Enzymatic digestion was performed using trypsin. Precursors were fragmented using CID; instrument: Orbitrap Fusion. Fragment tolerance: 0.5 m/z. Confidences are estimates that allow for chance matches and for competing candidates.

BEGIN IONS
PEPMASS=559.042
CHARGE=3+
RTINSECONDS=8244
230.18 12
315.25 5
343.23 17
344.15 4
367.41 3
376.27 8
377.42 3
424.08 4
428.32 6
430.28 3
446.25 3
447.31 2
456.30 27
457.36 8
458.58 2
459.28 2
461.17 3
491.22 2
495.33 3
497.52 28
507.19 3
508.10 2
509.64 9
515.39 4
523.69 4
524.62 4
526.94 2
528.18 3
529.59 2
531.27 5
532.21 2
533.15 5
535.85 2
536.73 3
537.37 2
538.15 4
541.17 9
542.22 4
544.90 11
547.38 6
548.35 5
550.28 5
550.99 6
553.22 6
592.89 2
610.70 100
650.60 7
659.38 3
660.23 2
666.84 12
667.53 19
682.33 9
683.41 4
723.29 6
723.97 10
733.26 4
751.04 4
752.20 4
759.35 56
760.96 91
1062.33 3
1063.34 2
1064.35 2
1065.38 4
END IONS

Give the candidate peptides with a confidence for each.
1. (tmt)-LIPEFIK(tmt)K(tmt), very strong, 99%

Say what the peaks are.
y1 376.27, y4^2+ 497.52, y6^2+ 610.70, y7^2+ 666.84, b1 343.23, b2 456.30, b4 682.33, a1 315.25, a2 428.32, y1 13C 377.42, b2 13C 457.36, b4 13C 683.41